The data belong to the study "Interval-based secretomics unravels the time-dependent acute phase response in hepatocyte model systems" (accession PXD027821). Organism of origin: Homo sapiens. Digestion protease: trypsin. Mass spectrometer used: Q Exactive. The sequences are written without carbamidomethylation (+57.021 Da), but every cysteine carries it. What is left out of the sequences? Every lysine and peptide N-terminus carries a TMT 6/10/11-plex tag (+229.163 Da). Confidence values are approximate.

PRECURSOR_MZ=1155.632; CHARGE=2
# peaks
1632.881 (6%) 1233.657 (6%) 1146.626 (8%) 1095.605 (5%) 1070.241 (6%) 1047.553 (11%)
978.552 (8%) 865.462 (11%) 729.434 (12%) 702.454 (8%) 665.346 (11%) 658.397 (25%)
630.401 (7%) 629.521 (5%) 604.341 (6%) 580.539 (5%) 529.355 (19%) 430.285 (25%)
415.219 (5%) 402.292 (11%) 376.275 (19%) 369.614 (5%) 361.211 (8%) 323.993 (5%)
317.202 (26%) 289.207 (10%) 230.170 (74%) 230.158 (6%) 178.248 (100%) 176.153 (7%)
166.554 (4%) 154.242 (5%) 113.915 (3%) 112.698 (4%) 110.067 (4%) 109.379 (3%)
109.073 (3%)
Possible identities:
1. SLVEASSSGVSVLSLCEK 0.99
Mods: only the fixed ones
Formula: C93[13C]8H174N22[15N]2O34S
Explained intensity: 58%
Protein's organism: Homo sapiens
Stretches of unproven order: S6-G9, S14-L15, C16-E17
Fragment assignments:
m/z 230.17: whole tag
m/z 317.20: b1
m/z 658.40: b4
m/z 430.29: b2
m/z 529.36: b3
m/z 376.28: y1
m/z 729.43: b5
m/z 1047.55: b9
m/z 402.29: a2
m/z 665.35: y3
m/z 865.46: y5
m/z 289.21: a1
m/z 978.55: y6
m/z 1146.63: b10
m/z 630.40: a4
m/z 1233.66: b11